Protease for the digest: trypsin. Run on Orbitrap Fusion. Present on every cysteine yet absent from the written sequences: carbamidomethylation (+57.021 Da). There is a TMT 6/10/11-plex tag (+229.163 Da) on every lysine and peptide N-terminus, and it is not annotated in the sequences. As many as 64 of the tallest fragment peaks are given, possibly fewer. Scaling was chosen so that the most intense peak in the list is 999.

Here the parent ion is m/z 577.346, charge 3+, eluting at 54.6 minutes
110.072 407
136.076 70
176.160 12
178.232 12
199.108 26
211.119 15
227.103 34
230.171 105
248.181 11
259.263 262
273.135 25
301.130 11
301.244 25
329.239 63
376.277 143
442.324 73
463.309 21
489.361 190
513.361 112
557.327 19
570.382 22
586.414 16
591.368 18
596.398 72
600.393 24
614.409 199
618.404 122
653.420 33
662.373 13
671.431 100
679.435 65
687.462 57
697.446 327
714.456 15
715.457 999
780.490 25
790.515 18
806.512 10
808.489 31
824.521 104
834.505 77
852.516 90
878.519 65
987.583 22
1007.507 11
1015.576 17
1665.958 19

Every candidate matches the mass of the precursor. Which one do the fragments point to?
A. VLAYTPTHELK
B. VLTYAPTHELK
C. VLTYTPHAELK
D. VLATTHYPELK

D, peptide VLATTHYPELK.

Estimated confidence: 0.99
Peak labels:
110.07,Imm-H
136.08,Imm-Y
199.11,int. PE-CO
227.10,int. PE
230.17,intact tag
273.14,int. HY-CO
301.13,int. HY
301.24,a1
329.24,b1
376.28,y1
442.32,b2
489.36,y2
513.36,b3
586.41,a4
596.40,b4-H2O
600.39,y3-H2O
614.41,b4
618.40,y3
687.46,a5
697.45,b5-H2O
715.46,b5
824.52,a6
834.51,b6-H2O
852.52,b6
878.52,y5
987.58,a7
1015.58,b7